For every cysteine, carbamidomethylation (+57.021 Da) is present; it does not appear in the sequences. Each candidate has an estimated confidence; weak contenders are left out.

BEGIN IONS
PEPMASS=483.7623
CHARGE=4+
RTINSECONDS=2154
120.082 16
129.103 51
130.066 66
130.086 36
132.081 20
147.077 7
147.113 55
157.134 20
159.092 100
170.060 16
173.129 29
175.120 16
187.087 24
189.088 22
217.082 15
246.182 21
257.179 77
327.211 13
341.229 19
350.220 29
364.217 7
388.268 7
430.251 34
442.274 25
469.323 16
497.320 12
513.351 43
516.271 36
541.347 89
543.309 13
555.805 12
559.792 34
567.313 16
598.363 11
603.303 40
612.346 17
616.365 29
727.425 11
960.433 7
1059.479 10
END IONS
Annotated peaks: y(1) +K = 147.113 | y(2) +V = 246.182 | y(5) +EQL = 616.365 | y(7)++ +DK = 430.251 | y(9)++ +GD = 516.271 | y(10)++ +S = 559.792 | y(11)++ +S = 603.303 | b(3) +ALR = 341.229 | b(4) +T = 442.274 | b(5) +V = 541.347 | b(6) +W = 727.425 | b(6)++ = 364.217 | y(1)-H2O = 129.103 | y(1)-NH3 = 130.086 | y(5)-H2O = 598.363 | a(2) = 157.134 | a(5) = 513.351 | imm W = 159.092
What it could be:
- ALRTVWSSGDDKEQLVK (near certain)
Modified residues: none; Theoretical neutral mass: 1931.0112 Da; Explained intensity: 59%; Source protein: Kunitz-type protease inhibitor 2 (SPINT2, O43291); Location: 231-247; Species: Homo sapiens; Precursor neutral mass: 1931.020 Da; Order taken from the database: A1-R3, G9-D10, D11-K12, E13-L15

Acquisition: The sample is from Homo sapiens. Peptides were generated by digestion with trypsin. The peptide ions were fragmented by HCD.